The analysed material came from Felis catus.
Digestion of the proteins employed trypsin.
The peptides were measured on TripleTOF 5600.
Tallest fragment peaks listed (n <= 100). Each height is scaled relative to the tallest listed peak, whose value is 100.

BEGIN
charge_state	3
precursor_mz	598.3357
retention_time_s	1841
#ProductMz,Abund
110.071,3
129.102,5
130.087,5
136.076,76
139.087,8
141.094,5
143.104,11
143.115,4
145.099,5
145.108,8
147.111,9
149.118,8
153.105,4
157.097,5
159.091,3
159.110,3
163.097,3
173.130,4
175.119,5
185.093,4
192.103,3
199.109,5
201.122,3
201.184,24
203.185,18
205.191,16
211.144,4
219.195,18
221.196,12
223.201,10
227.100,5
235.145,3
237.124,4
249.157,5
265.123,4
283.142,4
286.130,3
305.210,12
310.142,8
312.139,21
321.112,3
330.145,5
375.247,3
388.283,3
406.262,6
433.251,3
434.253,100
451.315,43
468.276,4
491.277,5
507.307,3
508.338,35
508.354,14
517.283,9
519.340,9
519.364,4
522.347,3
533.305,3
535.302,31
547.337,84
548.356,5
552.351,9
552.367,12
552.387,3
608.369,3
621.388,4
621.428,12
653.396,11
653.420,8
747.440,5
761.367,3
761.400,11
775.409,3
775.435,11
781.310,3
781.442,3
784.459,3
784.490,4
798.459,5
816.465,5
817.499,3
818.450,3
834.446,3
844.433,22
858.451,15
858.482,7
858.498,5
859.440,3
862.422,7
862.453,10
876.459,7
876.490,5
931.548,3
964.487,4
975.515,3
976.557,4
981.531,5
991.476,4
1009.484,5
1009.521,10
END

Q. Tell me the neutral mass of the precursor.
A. Neutral mass = 3 × (m/z − 1.00728) = 1791.985 Da.

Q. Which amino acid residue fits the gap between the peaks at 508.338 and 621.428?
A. Peak-to-peak difference 113.090; matches leucine or isoleucine (L/I), residue mass 113.084.

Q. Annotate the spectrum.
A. 434.253 -> b1 | 136.076 -> Y immonium | 451.315 -> y1 | 508.338 -> y2 | 535.302 -> b2 | 844.433 -> b5-18 | 305.210 -> whole tag | 621.428 -> y3 | 761.400 -> b4 | 1009.521 -> b6 | 862.453 -> b5 | 517.283 -> b2-18 | 406.262 -> a1 | 784.490 -> y4 | 834.446 -> a5 | 507.307 -> a2 | 931.548 -> y5

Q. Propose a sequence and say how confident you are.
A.
1) (itraq8)-ETPETFYIGK(itraq8) (99%)

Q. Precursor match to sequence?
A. The calculated m/z is 598.3362, so the error is -0.9 ppm.